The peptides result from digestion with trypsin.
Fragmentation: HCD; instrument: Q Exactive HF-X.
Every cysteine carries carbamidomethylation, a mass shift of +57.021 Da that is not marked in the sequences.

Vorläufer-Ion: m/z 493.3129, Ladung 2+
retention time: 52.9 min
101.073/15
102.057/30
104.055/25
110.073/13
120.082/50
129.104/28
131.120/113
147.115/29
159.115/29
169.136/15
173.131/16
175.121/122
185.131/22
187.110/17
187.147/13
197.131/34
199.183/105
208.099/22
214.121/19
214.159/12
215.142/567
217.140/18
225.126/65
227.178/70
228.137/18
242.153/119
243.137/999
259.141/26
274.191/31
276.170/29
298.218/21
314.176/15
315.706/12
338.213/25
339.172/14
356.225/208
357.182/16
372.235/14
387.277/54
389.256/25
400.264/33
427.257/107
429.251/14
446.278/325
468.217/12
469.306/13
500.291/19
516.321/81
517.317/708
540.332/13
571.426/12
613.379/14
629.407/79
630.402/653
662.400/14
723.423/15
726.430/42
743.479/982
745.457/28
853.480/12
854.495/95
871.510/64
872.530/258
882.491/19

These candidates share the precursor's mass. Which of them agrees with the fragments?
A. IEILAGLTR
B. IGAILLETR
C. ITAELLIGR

Candidate A: IEILAGLTR. Matched b and y ions stand at 12 for A, 4 for B and 3 for C.

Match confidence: near certain, 99%
Fragment annotation: b2 = 243.137 | y7 = 743.479 | y5 = 517.317 | y6 = 630.402 | a2 = 215.142 | y4 = 446.278 | y8 = 872.530 | b3 = 356.225 | y1 = 175.121 | int(LAG) = 242.153 | int(IL-CO) = 199.183 | int(IL) = 227.178 | b2-H2O = 225.126 | immonium E = 102.057 | y2 = 276.170 | y2-NH3 = 259.141 | y3 = 389.256 | b3-H2O = 338.213 | int(LA) = 185.131 | int(ILA) = 298.218 | y5-NH3 = 500.291 | y6-NH3 = 613.379 | y4-NH3 = 429.251 | b4 = 469.306 | y6 2+ = 315.706